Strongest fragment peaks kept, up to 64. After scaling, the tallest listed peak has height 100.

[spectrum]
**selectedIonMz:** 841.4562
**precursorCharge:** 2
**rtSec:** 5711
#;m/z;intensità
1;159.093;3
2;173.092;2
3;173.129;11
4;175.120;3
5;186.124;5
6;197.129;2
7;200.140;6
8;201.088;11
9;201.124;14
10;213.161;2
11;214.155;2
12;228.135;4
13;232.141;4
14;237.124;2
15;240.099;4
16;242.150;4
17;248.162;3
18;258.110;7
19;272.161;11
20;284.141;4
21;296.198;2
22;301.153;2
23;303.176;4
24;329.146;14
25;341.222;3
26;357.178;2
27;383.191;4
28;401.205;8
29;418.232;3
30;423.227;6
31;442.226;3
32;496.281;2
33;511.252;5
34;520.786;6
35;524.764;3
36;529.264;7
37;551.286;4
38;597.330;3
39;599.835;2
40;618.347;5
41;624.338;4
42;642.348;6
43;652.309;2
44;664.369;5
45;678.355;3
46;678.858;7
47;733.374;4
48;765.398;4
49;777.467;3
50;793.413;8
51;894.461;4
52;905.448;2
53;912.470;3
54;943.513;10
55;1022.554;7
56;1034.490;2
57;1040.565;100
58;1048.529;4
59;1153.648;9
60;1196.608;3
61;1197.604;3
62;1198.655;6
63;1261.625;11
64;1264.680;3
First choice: SLAEQLPPLDQLETK
Reliability: 0.99
Modified residues: none | Molecular formula: C74H124N18O26 | Share of listed intensity explained: 68% | Backbone bonds with an ion: 9 of 14 | Measured neutral mass: 1680.898 Da
Assignments:
173.09,internal AE-CO
173.13,a2
201.09,internal AE
201.12,b2
214.16,internal QL-CO
240.10,internal EQ-H2O
242.15,internal QL
248.16,y2
258.11,internal EQ
272.16,b3
329.15,internal AEQ
357.18,internal LDQ
383.19,b4-H2O
401.21,b4
423.23,internal PPLD
511.25,b5-H2O
520.79,y9 2+
529.26,b5
551.29,internal PPLDQ
618.35,y5
624.34,b6-H2O
642.35,b6
664.37,internal PPLDQL
733.37,y6
943.51,y8
1022.55,y9-H2O
1040.57,y9
1153.65,y10
1264.68,y11-NH3

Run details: The biological source of the sample is Bombyx mori. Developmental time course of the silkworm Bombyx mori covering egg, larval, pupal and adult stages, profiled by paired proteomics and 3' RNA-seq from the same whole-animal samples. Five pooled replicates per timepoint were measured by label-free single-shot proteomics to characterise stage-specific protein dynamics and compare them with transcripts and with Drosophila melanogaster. Experimental condition: material: whole animal; time: pupa, day 3 post-pupation; stage: pupa. Proteolytic enzyme: trypsin. Run on Orbitrap Exploris 480, fragmented with HCD.